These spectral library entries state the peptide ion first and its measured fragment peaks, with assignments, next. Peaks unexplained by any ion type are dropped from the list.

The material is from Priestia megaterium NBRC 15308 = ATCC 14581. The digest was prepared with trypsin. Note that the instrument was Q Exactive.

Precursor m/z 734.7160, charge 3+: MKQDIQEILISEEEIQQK
257.161	254	y2-H2O+
258.145	487	y2-NH3+
260.143	200	b2+
275.170	300	y2+
346.124	157	int. SEE
353.181	211	int. IQE-H2O
354.164	285	int. EEI-H2O
357.177	241	int. QDI
371.192	238	int. IQE
372.179	267	int. EEI
385.219	522	y3-H2O+
386.201	878	y3-NH3+
403.229	272	y3+
475.168	334	int. SEEE
484.275	93	int. IQEI
486.219	135	int. DIQE
503.227	250	b4+
516.314	522	y4+
616.312	269	b5+
627.347	62	y5-H2O+
645.356	323	y5+
756.393	64	y6-H2O+
774.398	427	y6+
855.396	94	b7-H2O+
873.414	662	b7+
903.441	264	y7+
973.451	119	y8-NH3+
986.497	514	b8+
990.473	999	y8+
1099.582	309	b9+
1103.562	357	y9+
1216.652	96	y10+
Estimated probability: 98%

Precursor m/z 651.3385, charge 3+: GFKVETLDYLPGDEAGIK
136.076	663	imm. Y
147.113	230	y1+
159.113	25	y3++
177.102	67	a2+
270.108	231	int. PGD
317.217	75	y3+
388.255	171	y4+
399.150	70	int. PGDE
432.262	53	b4+
470.187	37	int. PGDEA
499.287	25	y5-H2O+
517.296	113	y5+
527.209	55	int. PGDEAG
632.326	64	y6+
662.343	30	b6+
671.335	25	y7-H2O+
689.345	277	y7+
768.388	31	y8-H2O+
786.397	999	y8+
872.456	27	b8-H2O+
890.466	158	b8+
Estimated probability: 99%

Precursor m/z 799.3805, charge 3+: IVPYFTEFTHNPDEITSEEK
185.165	701	a2+
213.159	172	b2+
258.145	415	y2-H2O+
276.155	296	y2+
342.127	111	int. PDE
353.154	49	int. THN
360.154	75	int. FTE-H2O
378.164	99	int. FTE
387.186	105	y3-H2O+
408.193	165	int. PYF
455.216	77	int. PDEI
492.230	279	y4+
524.244	55	y9++
593.278	422	y5+
700.322	55	y12++
706.364	108	y6+
773.849	45	y13++
817.394	59	y7-H2O+
835.403	267	y7+
1029.463	80	y9-H2O+
1047.482	999	y9+
1144.504	47	y10-NH3+
1161.534	304	y10+
1399.651	100	y12+
1776.783	75	y15+
2183.969	68	y18+
Estimated probability: 99%

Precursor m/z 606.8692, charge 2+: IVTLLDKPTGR
84.081	203	imm. K-NH3
86.097	924	imm. L/I
112.087	33	imm. R-NH3
158.092	26	y1-NH3+
173.128	25	int. VT-CO
175.119	94	y1+
183.113	36	int. VT-H2O
185.165	673	a2+
187.144	426	int. TL-CO
197.129	49	int. TL-H2O
199.107	22	int. PT
199.181	80	int. LL-CO
201.123	89	int. VT
213.160	331	b2+
215.116	13	y2-NH3+
215.139	234	int. TL
227.176	38	int. LL
232.139	27	y2+
244.128	33	int. DK
279.671	50	y5++
296.197	367	b3-H2O+
314.207	231	b3+
328.223	52	int. TLL
333.187	25	y3+
337.186	16	y6++
342.204	20	int. LLD
399.295	28	a4+
409.281	60	b4-H2O+
412.228	20	y4-H2O+
413.213	28	y4-NH3+
427.292	30	b4+
430.240	539	y4+
443.247	31	int. TLLD
540.324	28	y5-H2O+
541.313	49	y5-NH3+
558.336	999	y5+
673.362	306	y6+
786.445	350	y7+
899.525	93	y8+
1000.576	258	y9+
1099.648	44	y10+
Estimated probability: 99%

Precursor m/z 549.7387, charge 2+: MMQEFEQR
84.045	466	imm. E-H2O
101.071	359	imm. Q
102.055	97	imm. E
104.053	999	imm. M
112.087	65	imm. R-NH3
120.081	421	imm. F
157.109	31	y1-H2O+
158.092	78	y1-NH3+
175.119	381	y1+
235.093	389	a2+
263.087	75	b2+
285.165	38	y2-H2O+
286.149	70	y2-NH3+
303.177	524	y2+
409.692	69	y6-H2O++
432.217	71	y3+
579.287	339	y4+
708.331	159	y5+
819.358	73	y6-NH3+
836.386	87	y6+
Estimated probability: 99%

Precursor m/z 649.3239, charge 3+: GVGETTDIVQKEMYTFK
136.075	955	imm. Y
147.113	999	y1+
157.097	969	b2+
214.118	143	b3+
288.119	255	int. GET
294.181	538	y2+
300.120	415	int. TTD-H2O
318.130	399	int. TTD
395.229	232	y3+
529.249	211	y8-NH3++
558.291	302	y4+
946.471	418	y7+
1057.499	470	y8-NH3+
Estimated probability: 99%